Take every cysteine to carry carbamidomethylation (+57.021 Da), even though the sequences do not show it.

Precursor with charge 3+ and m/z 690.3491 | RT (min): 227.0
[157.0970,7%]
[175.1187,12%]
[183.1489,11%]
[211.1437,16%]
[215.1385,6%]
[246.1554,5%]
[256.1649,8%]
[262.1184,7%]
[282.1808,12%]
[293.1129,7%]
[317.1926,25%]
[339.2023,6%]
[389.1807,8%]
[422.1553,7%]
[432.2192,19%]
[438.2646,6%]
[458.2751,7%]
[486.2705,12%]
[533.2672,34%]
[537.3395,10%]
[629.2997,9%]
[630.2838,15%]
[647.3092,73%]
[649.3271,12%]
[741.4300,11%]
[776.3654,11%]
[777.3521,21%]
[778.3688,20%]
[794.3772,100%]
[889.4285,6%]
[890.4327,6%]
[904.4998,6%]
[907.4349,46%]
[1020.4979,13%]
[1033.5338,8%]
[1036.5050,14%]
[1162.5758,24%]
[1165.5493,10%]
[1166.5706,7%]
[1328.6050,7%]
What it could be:
1. VGVPLAGFYEEIFNTDAAR (0.99)
Error: -0.5 ppm; Explained intensity: 88%; Cleavages seen: 14 of 18; Observed mass: 2068.025 Da; Order taken from the database: V1-G2, P4-A6, G7-F8
What each peak is:
175.1187 → y1
246.1554 → y2
317.1926 → y3
432.2192 → y4
533.2672 → y5
647.3092 → y6
794.3772 → y7
1036.5050 → y9
1165.5493 → y10
1328.6050 → y11
907.4349 → y16++
157.0970 → b2
256.1649 → b3
537.3395 → b6
741.4300 → b8
904.4998 → b9
1033.5338 → b10
1162.5758 → b11
629.2997 → y6-H2O
630.2838 → y6-NH3
776.3654 → y7-H2O
777.3521 → y7-NH3
389.1807 → y7-NH3++
890.4327 → y8-NH3
183.1489 → internal PL-CO
211.1437 → internal PL
262.1184 → internal FN
282.1808 → internal PLA
293.1129 → internal YE
339.2023 → internal PLAG
422.1553 → internal YEE
486.2705 → internal PLAGF

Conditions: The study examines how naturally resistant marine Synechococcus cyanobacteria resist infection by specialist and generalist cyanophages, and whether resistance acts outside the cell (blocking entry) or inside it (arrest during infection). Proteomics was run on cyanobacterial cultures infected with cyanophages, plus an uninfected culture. The digesting enzyme was trypsin. Acquisition details: instrument Q Exactive, fragmentation HCD.